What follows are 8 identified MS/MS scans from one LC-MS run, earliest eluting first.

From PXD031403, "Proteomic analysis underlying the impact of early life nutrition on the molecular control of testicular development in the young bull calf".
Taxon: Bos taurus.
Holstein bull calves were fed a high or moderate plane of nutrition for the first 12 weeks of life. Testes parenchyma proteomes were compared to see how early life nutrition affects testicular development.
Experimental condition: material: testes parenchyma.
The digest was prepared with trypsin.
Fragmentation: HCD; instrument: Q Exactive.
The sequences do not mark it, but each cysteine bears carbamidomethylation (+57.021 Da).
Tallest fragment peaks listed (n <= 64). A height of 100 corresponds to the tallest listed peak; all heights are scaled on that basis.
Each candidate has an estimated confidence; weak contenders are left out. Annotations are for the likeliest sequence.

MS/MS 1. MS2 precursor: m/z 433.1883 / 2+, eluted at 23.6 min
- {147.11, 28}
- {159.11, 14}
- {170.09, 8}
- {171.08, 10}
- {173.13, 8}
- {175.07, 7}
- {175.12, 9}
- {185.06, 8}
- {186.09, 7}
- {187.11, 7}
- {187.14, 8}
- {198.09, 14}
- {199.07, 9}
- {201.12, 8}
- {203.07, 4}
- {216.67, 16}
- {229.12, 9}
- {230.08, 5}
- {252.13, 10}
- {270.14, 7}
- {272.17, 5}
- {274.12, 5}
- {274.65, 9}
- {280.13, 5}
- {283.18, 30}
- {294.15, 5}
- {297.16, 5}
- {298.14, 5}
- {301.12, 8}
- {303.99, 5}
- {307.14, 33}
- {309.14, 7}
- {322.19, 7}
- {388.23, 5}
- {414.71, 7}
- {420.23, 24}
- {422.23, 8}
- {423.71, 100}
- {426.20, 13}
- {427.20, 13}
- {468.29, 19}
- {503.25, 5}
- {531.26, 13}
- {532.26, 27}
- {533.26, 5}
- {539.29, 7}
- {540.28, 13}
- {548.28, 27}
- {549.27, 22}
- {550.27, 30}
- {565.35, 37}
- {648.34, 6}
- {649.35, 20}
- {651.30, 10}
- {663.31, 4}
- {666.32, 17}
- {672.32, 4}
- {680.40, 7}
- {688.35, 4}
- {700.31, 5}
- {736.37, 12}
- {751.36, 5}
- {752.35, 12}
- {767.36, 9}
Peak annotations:
y1: 175.12
y2: 322.19
y4: 548.28
y4^2: 274.65
y5: 663.31
b2: 203.07
y4-NH3: 531.26
b2-H2O: 185.06
a2: 175.07
Potential peptides:
1. DSDPEFR, high
Matched intensity: 11%
Measured neutral mass: 864.362 Da

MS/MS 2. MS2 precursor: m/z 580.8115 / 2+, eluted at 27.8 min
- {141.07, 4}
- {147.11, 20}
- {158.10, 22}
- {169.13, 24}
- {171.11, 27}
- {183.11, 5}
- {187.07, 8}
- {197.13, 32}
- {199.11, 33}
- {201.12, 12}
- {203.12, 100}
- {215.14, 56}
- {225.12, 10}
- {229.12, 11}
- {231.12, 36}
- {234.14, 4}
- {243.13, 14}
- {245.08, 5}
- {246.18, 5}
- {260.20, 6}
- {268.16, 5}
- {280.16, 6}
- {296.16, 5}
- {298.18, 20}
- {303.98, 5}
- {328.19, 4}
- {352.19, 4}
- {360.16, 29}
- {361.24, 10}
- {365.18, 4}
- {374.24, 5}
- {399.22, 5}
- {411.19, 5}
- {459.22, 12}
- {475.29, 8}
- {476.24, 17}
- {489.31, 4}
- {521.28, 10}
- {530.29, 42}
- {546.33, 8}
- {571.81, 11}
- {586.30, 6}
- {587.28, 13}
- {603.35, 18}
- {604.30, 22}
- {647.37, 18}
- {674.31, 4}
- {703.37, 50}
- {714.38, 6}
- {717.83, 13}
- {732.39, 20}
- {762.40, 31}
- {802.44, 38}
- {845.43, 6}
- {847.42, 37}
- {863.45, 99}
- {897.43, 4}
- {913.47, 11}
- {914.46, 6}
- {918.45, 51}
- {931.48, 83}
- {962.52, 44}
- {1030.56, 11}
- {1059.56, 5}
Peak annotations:
y1: 147.11
y2: 246.18
y4: 374.24
y5: 475.29
y6: 546.33
y7: 647.37
y8: 762.40
y9: 863.45
y10: 962.52
y11: 1059.56
y11^2: 530.29
b2: 199.11
b3: 298.18
b4: 399.22
y9-H2O: 845.43
y11-H2O^2: 521.28
b3-H2O: 280.16
b10-H2O: 897.43
a2: 171.11
prec-H2O^2: 571.81
Potential peptides:
1. TPVTDTATGAVK, very high
Matched intensity: 33%
Measured neutral mass: 1159.608 Da
Probable co-eluting peptide: MVEVVQNQSK/2 at m/z 581.30, with b2 231.12, y2 234.14, b3 360.16, b4 459.22, y4 476.24, y5 604.30, y6 703.37, y7 802.44, y8 931.48, y9 1030.56

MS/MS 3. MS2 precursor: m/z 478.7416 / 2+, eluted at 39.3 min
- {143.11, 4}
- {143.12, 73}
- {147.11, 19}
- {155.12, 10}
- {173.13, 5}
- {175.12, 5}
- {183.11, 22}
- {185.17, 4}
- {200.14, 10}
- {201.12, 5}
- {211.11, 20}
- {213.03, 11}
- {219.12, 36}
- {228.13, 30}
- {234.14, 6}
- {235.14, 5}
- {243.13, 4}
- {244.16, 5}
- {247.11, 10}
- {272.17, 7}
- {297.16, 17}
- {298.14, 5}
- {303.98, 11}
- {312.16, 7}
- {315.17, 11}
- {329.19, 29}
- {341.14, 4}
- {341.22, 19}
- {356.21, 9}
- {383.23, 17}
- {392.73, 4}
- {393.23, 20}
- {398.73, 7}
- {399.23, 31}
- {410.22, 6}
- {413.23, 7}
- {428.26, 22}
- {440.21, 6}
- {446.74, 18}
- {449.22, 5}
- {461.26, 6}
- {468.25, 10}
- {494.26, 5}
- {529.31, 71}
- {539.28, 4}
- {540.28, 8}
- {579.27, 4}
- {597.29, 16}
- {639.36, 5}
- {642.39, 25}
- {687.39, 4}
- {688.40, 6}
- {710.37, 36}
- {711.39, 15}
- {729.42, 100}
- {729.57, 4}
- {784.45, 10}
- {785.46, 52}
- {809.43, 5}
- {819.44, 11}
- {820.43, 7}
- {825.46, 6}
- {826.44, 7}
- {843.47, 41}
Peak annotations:
y1: 147.11
y2: 234.14
y4: 468.25
y5: 597.29
y6: 710.37
y7: 809.43
b2: 247.11
y5-H2O: 579.27
b2-CH4SO: 183.11
a2: 219.12
prec-CH4SO^2: 446.74
Potential peptides:
1. M[Oxidation]VLESFSK, high
Matched intensity: 18%
Measured neutral mass: 955.469 Da
Probable co-eluting peptide: LNSLTVGPR/2 at m/z 478.78, with y1 175.12, b2 228.13, y2 272.17, b3 315.17, y3 329.19, y4 428.26, y5 529.31, y6 642.39, y7 729.42, y8 843.47

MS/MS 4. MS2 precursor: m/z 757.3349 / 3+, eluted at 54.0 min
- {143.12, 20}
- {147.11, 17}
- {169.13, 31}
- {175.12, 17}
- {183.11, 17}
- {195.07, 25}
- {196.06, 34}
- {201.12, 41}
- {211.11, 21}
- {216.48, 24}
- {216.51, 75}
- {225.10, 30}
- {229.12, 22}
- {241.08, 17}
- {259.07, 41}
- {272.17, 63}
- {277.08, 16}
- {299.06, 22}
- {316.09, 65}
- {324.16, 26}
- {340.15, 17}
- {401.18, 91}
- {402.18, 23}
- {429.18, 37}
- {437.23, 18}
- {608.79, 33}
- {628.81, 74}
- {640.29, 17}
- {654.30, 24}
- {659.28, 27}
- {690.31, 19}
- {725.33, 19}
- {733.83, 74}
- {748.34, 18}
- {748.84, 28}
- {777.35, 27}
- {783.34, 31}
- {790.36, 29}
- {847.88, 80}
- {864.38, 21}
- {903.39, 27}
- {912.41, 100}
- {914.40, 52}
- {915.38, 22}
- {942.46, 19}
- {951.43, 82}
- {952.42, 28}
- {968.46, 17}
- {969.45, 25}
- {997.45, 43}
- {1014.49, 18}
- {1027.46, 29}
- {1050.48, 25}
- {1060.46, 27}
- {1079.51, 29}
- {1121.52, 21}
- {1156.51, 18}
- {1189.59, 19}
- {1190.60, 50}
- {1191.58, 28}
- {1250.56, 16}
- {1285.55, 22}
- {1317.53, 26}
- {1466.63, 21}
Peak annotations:
y1: 175.12
y5: 640.29
y6: 777.35
y7: 864.38
y8: 951.43
y9: 1050.48
y10: 1121.52
y11: 1250.56
y12^2: 690.31
y13: 1466.63
y13^2: 733.83
y14^2: 790.36
y15^2: 847.88
y16^2: 912.41
y18^2: 997.45
b2: 277.08
y16-H2O^2: 903.39
b2-H2O: 259.07
b3-H2O: 316.09
b4-H2O: 429.18
b17-H2O^2: 914.40
Potential peptides:
1. EM[Oxidation]GIEDISEEAVSSHQSYSR, very high
Matched intensity: 40%
Measured neutral mass: 2268.983 Da

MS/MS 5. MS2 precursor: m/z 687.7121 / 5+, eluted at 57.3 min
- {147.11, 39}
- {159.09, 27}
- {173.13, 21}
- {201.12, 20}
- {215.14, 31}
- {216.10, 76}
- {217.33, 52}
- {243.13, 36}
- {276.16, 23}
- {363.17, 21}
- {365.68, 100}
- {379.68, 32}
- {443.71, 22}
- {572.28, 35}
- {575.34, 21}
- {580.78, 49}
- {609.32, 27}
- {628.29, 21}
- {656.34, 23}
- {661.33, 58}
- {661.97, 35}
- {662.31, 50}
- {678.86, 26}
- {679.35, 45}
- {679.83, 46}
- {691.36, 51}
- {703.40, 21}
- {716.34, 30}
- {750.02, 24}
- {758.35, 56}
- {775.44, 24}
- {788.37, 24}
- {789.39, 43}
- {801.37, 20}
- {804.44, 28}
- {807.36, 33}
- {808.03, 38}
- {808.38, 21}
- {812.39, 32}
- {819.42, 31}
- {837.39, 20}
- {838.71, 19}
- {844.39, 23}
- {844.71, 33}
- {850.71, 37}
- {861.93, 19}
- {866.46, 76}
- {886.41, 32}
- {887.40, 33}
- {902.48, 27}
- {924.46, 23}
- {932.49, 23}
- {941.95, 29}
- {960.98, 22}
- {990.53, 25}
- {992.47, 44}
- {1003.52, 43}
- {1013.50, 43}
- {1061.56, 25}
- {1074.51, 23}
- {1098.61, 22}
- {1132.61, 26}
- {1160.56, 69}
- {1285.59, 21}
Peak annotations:
y1: 147.11
y13^2: 812.39
y14^2: 861.93
y15^2: 941.95
y15^3: 628.29
y16^2: 992.47
y16^3: 661.97
y17^3: 716.34
y18^3: 750.02
y19^3: 788.37
y20^3: 807.36
b5: 572.28
b6: 758.35
b6^2: 379.68
b7: 886.41
b7^2: 443.71
Imm-W: 159.09
Potential peptides:
1. VDRNSWQEGDTYTCVVM[Oxidation]HEALHNHYTQK, high
Matched intensity: 25%
Measured neutral mass: 3433.524 Da
Probable co-eluting peptide: TNFM[Oxidation]YQVDTLK/2 at m/z 688.33, with b2 216.10, b3 363.17, y5 575.34, y7 866.46, y8 1013.50, y9 1160.56

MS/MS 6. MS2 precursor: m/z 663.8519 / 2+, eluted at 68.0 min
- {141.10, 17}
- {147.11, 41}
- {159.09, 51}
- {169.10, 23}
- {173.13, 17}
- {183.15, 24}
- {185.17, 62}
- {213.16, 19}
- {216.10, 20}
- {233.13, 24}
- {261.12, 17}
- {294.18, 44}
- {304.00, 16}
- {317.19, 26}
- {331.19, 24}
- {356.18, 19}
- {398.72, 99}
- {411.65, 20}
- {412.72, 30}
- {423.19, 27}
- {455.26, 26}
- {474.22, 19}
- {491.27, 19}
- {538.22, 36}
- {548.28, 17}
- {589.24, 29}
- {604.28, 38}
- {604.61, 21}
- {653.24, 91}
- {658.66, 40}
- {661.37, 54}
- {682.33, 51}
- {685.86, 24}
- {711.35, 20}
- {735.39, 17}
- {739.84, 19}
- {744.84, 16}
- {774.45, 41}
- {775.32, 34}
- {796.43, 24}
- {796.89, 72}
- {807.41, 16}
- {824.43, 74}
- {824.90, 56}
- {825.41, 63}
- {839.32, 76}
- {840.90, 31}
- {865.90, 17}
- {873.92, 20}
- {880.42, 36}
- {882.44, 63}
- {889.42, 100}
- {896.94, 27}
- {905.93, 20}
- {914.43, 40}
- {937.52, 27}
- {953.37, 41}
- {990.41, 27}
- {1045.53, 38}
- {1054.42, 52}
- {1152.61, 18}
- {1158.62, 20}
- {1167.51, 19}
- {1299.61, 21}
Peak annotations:
y1: 147.11
y7: 735.39
y9: 1045.53
y10: 1158.62
b2: 169.10
a2: 141.10
Potential peptides:
1. APIYFSTGLTEK, high
Matched intensity: 7%
Measured neutral mass: 1325.689 Da

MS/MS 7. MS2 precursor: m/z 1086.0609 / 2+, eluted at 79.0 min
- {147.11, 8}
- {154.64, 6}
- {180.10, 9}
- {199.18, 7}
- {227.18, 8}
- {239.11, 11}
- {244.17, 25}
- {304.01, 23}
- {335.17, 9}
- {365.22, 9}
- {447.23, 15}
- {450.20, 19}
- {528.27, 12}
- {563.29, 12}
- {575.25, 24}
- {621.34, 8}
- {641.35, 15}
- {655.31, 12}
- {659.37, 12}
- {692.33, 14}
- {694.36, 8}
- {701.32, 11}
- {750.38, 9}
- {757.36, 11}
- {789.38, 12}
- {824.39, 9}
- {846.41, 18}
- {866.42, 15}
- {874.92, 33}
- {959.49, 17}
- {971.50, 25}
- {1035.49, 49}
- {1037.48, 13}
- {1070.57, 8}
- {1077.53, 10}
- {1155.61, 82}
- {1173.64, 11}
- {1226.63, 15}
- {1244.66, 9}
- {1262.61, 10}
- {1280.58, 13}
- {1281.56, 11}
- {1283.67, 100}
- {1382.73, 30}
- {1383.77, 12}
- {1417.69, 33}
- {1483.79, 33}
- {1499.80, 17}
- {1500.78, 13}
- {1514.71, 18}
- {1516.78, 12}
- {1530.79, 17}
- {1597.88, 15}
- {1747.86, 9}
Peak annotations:
y5: 447.23
y9: 846.41
y10: 959.49
y12: 1155.61
y14: 1283.67
y16: 1483.79
b5: 575.25
b7: 789.38
b14: 1382.73
Potential peptides:
1. IM[Oxidation]DQALTVGAPVIGLNDSGGAR, high
Matched intensity: 34%
Measured neutral mass: 2170.107 Da

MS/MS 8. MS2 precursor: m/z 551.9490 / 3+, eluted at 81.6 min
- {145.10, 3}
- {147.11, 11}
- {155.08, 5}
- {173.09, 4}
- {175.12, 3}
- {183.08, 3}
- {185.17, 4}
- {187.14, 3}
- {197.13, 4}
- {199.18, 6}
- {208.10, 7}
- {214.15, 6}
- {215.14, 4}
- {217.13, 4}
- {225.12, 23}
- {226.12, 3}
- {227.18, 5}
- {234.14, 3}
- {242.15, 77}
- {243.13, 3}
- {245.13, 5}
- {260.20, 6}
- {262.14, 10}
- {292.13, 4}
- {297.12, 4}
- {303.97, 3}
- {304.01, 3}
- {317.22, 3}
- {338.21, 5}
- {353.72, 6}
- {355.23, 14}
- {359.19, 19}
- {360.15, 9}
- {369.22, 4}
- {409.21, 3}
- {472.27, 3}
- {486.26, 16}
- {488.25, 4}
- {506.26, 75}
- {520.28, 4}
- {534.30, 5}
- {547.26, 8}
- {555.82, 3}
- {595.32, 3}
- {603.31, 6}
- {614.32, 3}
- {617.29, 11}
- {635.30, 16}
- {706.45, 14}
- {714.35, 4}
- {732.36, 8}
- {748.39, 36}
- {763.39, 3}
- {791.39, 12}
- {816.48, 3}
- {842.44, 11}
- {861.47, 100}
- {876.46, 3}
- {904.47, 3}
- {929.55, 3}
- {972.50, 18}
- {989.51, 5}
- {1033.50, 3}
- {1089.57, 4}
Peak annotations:
y1: 147.11
y2: 262.14
y3: 359.19
y4: 472.27
y5: 603.31
y6: 732.36
y9: 1089.57
y6-H2O: 714.35
y8-NH3^2: 488.25
b2-H2O: 183.08
b3-H2O: 297.12
b5-H2O: 547.26
b7-H2O: 791.39
b8-H2O: 904.47
a2: 173.09
Potential peptides:
1. EANIHPFIEMLPDK, very high
Matched intensity: 15%
Measured neutral mass: 1652.825 Da
Probable co-eluting peptide: LQLLEPFDK/2 at m/z 551.81, with b2 242.15, b3 355.23, y3 409.21, y4 506.26, y5 635.30, y6 748.39, y7 861.47